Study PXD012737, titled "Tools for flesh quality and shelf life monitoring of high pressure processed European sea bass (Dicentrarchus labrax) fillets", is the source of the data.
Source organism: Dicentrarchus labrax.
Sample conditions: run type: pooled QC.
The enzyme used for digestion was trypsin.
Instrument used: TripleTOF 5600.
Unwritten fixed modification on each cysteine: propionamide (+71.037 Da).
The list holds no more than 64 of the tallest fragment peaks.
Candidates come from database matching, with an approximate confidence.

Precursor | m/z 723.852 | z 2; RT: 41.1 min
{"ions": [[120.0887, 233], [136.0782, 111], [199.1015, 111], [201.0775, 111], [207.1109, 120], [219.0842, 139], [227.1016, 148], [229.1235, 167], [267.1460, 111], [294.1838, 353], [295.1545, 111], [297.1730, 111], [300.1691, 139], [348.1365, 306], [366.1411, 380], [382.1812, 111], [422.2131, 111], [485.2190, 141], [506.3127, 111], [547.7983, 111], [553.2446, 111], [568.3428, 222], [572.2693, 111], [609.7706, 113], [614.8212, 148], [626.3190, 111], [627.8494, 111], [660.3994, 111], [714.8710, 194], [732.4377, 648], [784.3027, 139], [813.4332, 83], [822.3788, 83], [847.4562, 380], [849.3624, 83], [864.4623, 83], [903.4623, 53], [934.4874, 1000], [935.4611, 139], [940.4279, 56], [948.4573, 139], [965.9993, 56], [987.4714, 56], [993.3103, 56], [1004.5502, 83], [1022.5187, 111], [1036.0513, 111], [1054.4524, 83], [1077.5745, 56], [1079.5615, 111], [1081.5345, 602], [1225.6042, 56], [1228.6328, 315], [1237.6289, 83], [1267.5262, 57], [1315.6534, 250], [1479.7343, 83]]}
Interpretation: MSFFSDPELVFK
Certainty: almost certain, 99%
Molecular formula: C69H99N13O19S
Intensity explained: 42%
Cleavages seen: 8 of 11
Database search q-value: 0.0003
Neutral mass: 1445.689 Da
Annotated peaks:
227.1016 PE internal
294.1838 y2+
348.1365 b3-H2O+
366.1411 b3+
614.8212 y10++
732.4377 y6+
847.4562 y7+
934.4874 y8+
1054.4524 b9+
1228.6328 y10+
1315.6534 y11+